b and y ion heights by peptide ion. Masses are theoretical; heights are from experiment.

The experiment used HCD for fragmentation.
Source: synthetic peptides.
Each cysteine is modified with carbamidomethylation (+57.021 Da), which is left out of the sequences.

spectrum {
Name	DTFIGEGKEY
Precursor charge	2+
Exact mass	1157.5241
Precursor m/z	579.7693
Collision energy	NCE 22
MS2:
182.081, 15 (y(1))
217.082, 13 (b(2))
311.124, 2 (y(2))
364.150, 39 (b(3))
398.198, 2 (y(7)²⁺)
439.219, 2 (y(3))
471.732, 16 (y(8)²⁺)
477.234, 18 (b(4))
489.232, 2 (b(9)²⁺)
496.240, 12 (y(4))
522.256, 1 (y(9)²⁺)
534.256, 4 (b(5))
625.283, 7 (y(5))
663.298, 4 (b(6))
682.304, 100 (y(6))
720.320, 1 (b(7))
795.388, 34 (y(7))
848.415, 2 (b(8))
942.457, 16 (y(8))
977.457, 16 (b(9))
}

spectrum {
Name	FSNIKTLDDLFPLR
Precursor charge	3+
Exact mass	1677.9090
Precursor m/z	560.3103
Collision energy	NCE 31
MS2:
175.119, 11 (y(1))
193.132, 9 (y(3)²⁺)
235.108, 14 (b(2))
266.666, 8 (y(4)²⁺)
288.203, 4 (y(2))
385.256, 100 (y(3))
517.761, 4 (b(9)²⁺)
532.324, 77 (y(4))
590.330, 7 (b(5))
645.408, 18 (y(5))
691.377, 6 (b(6))
722.912, 8 (y(12)²⁺)
760.435, 18 (y(6))
766.428, 6 (y(13)²⁺)
804.461, 4 (b(7))
875.462, 28 (y(7))
988.546, 9 (y(8))
1034.515, 20 (b(9))
1089.594, 9 (y(9))
1147.599, 11 (b(10))
}

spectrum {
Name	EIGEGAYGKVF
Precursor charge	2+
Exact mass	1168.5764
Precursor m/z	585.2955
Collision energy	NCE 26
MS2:
166.086, 72 (y(1))
243.134, 44 (b(2))
265.155, 25 (y(2))
300.155, 8 (b(3))
307.171, 1 (y(5)²⁺)
371.200, 2 (y(7)²⁺)
393.250, 9 (y(3))
429.198, 11 (b(4))
435.721, 2 (y(8)²⁺)
450.271, 46 (y(4))
453.222, 4 (b(9)²⁺)
464.232, 7 (y(9)²⁺)
486.219, 2 (b(5))
502.756, 6 (b(10)²⁺)
520.774, 6 (y(10)²⁺)
557.257, 7 (b(6))
613.334, 55 (y(5))
684.372, 15 (y(6))
720.320, 6 (b(7))
741.393, 78 (y(7))
777.341, 3 (b(8))
870.436, 10 (y(8))
905.436, 11 (b(9))
927.457, 100 (y(9))
1004.505, 17 (b(10))
1040.541, 1 (y(10))
}

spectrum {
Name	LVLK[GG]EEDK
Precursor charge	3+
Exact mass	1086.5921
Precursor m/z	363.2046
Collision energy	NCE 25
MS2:
147.113, 14 (y(1))
213.160, 46 (b(2))
262.140, 25 (y(2))
326.244, 1 (b(3))
381.685, 12 (y(5)²⁺)
391.182, 10 (y(3))
438.227, 100 (y(6)²⁺)
487.761, 16 (y(7)²⁺)
520.225, 50 (y(4))
762.363, 47 (y(5))
875.447, 9 (y(6))
}

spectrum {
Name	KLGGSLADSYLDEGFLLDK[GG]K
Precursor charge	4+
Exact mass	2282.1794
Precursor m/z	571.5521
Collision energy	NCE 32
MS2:
147.113, 12 (y(1))
242.186, 4 (b(2))
278.676, 3 (b(6)²⁺)
309.184, 4 (y(4)²⁺)
314.195, 3 (b(7)²⁺)
356.229, 3 (b(4))
365.727, 3 (y(5)²⁺)
389.251, 67 (y(2))
439.261, 3 (y(6)²⁺)
443.261, 33 (b(5))
467.771, 6 (y(7)²⁺)
504.278, 82 (y(3))
553.298, 7 (b(11)²⁺)
556.345, 73 (b(6))
589.806, 11 (y(9)²⁺)
610.812, 4 (b(12)²⁺)
617.362, 100 (y(4))
627.382, 29 (b(7))
646.348, 16 (y(10)²⁺)
675.333, 5 (b(13)²⁺)
727.880, 8 (y(11)²⁺)
730.446, 68 (y(5))
742.409, 40 (b(8))
771.396, 6 (y(12)²⁺)
828.909, 4 (y(13)²⁺)
829.441, 43 (b(9))
877.514, 17 (y(6))
934.536, 41 (y(7))
992.505, 27 (b(10))
1063.578, 18 (y(8))
1105.589, 6 (b(11))
1178.605, 31 (y(9))
1291.689, 9 (y(10))
1406.680, 4 (b(14))
}

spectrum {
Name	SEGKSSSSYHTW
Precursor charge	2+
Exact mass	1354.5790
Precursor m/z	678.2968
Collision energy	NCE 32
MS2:
205.097, 30 (y(1))
217.082, 37 (b(2))
274.103, 9 (b(3))
306.145, 73 (y(2))
402.198, 14 (b(4))
443.204, 38 (y(3))
489.230, 26 (b(5))
525.728, 57 (b(10)²⁺)
541.749, 12 (y(9)²⁺)
570.259, 41 (y(10)²⁺)
576.252, 69 (b(11)²⁺)
634.781, 6 (y(11)²⁺)
693.299, 9 (y(5))
780.331, 14 (y(6))
867.363, 27 (y(7))
913.390, 53 (b(9))
954.395, 100 (y(8))
1050.449, 42 (b(10))
1082.490, 7 (y(9))
1139.512, 27 (y(10))
}

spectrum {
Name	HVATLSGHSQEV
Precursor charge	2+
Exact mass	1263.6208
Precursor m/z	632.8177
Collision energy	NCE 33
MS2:
237.135, 100 (b(2))
308.172, 8 (b(3))
402.212, 10 (b(8)²⁺)
409.219, 5 (b(4))
445.728, 18 (b(9)²⁺)
462.219, 4 (y(4))
509.757, 10 (b(10)²⁺)
522.303, 8 (b(5))
574.278, 19 (b(11)²⁺)
599.278, 10 (y(5))
609.336, 3 (b(6))
656.300, 8 (y(6))
666.357, 11 (b(7))
743.332, 16 (y(7))
803.416, 9 (b(8))
856.416, 7 (y(8))
890.448, 8 (b(9))
957.464, 11 (y(9))
1028.501, 61 (y(10))
1127.569, 16 (y(11))
}

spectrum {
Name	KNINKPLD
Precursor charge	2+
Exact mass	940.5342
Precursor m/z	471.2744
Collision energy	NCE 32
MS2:
134.045, 7 (y(1))
243.145, 82 (b(2))
247.129, 16 (y(2))
344.182, 100 (y(3))
348.214, 18 (b(6)²⁺)
356.229, 39 (b(3))
404.756, 16 (b(7)²⁺)
470.272, 19 (b(4))
472.277, 35 (y(4))
586.320, 37 (y(5))
598.367, 40 (b(5))
695.420, 7 (b(6))
699.404, 35 (y(6))
808.504, 2 (b(7))
813.446, 60 (y(7))
}

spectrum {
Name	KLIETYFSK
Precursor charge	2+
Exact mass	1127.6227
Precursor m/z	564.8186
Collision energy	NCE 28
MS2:
147.113, 11 (y(1))
234.145, 21 (y(2))
242.186, 13 (b(2))
355.270, 9 (b(3))
381.213, 13 (y(3))
484.313, 3 (b(4))
544.277, 8 (y(4))
585.361, 2 (b(5))
645.324, 20 (y(5))
748.424, 8 (b(6))
774.367, 36 (y(6))
887.451, 100 (y(7))
895.492, 11 (b(7))
982.524, 10 (b(8))
1000.535, 66 (y(8))
}

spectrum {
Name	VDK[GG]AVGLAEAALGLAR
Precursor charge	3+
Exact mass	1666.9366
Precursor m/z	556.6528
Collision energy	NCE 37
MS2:
175.119, 19 (y(1))
215.103, 3 (b(2))
246.156, 8 (y(2))
265.176, 3 (y(5)²⁺)
314.177, 4 (b(5)²⁺)
359.240, 9 (y(3))
399.229, 9 (b(7)²⁺)
416.262, 100 (y(4))
434.748, 4 (b(8)²⁺)
457.241, 4 (b(3))
499.269, 4 (b(9)²⁺)
528.278, 11 (b(4))
529.346, 60 (y(5))
570.306, 2 (b(11)²⁺)
600.383, 63 (y(6))
627.346, 11 (b(5))
671.420, 57 (y(7))
684.367, 14 (b(6))
797.452, 19 (b(7))
800.462, 33 (y(8))
868.489, 14 (b(8))
871.500, 19 (y(9))
997.531, 4 (b(9))
1041.605, 4 (y(11))
1068.568, 2 (b(10))
1139.605, 3 (b(11))
}

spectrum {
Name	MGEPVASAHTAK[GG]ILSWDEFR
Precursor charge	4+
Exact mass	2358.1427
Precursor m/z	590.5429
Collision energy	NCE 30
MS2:
175.119, 16 (y(1))
189.069, 58 (b(2))
226.119, 2 (y(3)²⁺)
318.112, 29 (b(3))
322.187, 25 (y(2))
451.230, 30 (y(3))
563.290, 9 (y(13)³⁺)
566.257, 43 (y(4))
681.353, 8 (y(17)³⁺)
752.336, 42 (y(5))
808.913, 12 (y(12)²⁺)
839.368, 100 (y(6))
844.431, 4 (y(13)²⁺)
887.947, 7 (y(14)²⁺)
923.466, 36 (y(15)²⁺)
952.452, 50 (y(7))
973.000, 17 (y(16)²⁺)
1021.526, 11 (y(17)²⁺)
1065.536, 16 (y(8))
}